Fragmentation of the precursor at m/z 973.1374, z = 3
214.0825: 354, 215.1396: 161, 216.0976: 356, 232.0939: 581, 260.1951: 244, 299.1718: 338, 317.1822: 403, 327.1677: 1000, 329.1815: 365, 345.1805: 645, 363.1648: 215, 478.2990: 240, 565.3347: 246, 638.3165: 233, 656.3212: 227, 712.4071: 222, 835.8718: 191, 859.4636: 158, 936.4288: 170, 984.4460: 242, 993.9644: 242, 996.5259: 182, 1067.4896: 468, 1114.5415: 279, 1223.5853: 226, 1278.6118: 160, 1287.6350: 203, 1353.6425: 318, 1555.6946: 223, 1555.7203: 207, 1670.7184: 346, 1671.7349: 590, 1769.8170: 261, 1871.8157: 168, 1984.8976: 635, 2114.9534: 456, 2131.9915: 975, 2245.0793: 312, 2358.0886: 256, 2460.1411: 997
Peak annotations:
ion	m/z
y2	260.1951
y4	478.2990
y5	565.3347
y6	712.4071
y7	859.4636
y8	996.5259
y11	1353.6425
y13	1555.7203
y14	1670.7184
y14^2+	835.8718
y15	1769.8170
y17	1984.8976
y18	2131.9915
y19	2245.0793
y21	2460.1411
b3	232.0939
b4	345.1805
y17-NH3^2+	984.4460
y18-NH3	2114.9534
y22-NH3^2+	1278.6118
b3-H2O	214.0825
b4-H2O	327.1677
b7-NH3	656.3212
a4	317.1822
internal IT	215.1396
internal TN	216.0976
internal ITN	329.1815
internal FNT	363.1648
y14 13C	1671.7349
Interpretation: SGSIITNIFNTVDSDNQDHFFSAFLK, 99%
Calculated monoisotopic mass: 2916.3930 Da
Precursor mass error: -0.9 ppm
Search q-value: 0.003
Species: Danio rerio
Observed mass: 2916.390 Da
Cleavage: one end was not made by the enzyme

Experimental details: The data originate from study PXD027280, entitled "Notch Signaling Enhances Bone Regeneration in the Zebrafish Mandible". Species sampled: Danio rerio. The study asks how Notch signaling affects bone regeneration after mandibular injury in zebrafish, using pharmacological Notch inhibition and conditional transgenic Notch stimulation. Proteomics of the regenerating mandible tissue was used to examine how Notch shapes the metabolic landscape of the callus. The sample: material: regenerating mandible tissue. Proteins were cut into peptides with trypsin. Tandem mass spectra were obtained on Q Exactive HF. Processing: isotope clusters collapsed and converted to charge 1; other peaks left as measured.